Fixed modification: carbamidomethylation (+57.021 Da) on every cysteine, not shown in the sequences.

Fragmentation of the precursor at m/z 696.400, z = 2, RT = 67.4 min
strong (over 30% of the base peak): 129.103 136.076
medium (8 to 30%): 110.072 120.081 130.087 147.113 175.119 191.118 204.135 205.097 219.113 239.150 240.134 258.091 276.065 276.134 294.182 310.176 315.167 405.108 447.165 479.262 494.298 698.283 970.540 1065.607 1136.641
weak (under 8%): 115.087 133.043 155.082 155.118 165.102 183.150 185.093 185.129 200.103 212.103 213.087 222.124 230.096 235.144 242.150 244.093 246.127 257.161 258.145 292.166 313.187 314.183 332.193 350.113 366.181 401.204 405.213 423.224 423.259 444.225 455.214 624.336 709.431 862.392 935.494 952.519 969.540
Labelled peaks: [(129.103, "y1-H2O"), (136.076, "immonium Y"), (147.113, "y1"), (310.176, "y2"), (130.087, "y1-NH3"), (240.134, "b2-NH3"), (239.150, "b2-H2O"), (494.298, "y4"), (401.204, "internal DTLA"), (952.519, "b9-NH3"), (969.540, "b9"), (423.259, "y3"), (257.161, "b2"), (313.187, "internal QAL"), (292.166, "y2-H2O")]
Putative peptide: KQALQDTLALYK - very likely, 90%
PTMs: none
Calculated monoisotopic mass: 1390.7820 Da
Taxon: Mus musculus
Measured neutral mass: 1390.785 Da
Order not fixed by the main ion series: K1-Q2, A3-L8

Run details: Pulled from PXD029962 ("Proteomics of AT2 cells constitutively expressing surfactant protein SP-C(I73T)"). Derived from Mus musculus. Recorded for this sample: strain: C57BL/6J; material: isolated lung alveolar type 2 cells; genotype: Sftpc I73T knock-in (I73T/CreERT). The digest was prepared with trypsin. Instrument used: Q Exactive HF. Fragmentation used: HCD.